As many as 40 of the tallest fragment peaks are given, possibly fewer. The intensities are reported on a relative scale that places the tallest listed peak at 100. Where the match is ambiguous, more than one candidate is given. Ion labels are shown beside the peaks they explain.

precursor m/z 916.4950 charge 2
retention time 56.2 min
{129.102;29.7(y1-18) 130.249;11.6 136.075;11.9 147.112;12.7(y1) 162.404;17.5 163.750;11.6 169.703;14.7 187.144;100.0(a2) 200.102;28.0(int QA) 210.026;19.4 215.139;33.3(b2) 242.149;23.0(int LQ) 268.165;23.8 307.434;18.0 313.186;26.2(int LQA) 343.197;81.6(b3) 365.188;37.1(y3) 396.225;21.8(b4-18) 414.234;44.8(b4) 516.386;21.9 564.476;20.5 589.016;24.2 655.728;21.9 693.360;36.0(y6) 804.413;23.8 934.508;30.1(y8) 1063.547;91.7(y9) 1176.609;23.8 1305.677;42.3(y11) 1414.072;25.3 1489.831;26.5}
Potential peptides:
#1 TLQALEIELQSQLSMK 0.98
Modifications: none
Chemical formula: C79H138N20O27S
Calculated mass: 1830.9761 Da
Error: -0.4 ppm
Residues whose order the peaks leave open: T1-L2, E6-I7, L9-Q10, S11-L13, S14-M15

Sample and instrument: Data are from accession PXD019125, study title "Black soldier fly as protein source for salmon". Sampled organism(s): Salmo salar. Experimental condition: material: skin mucus; time: 7 weeks of feeding. Peptides were generated by digestion with trypsin. Instrument = Q Exactive; fragmentation = HCD.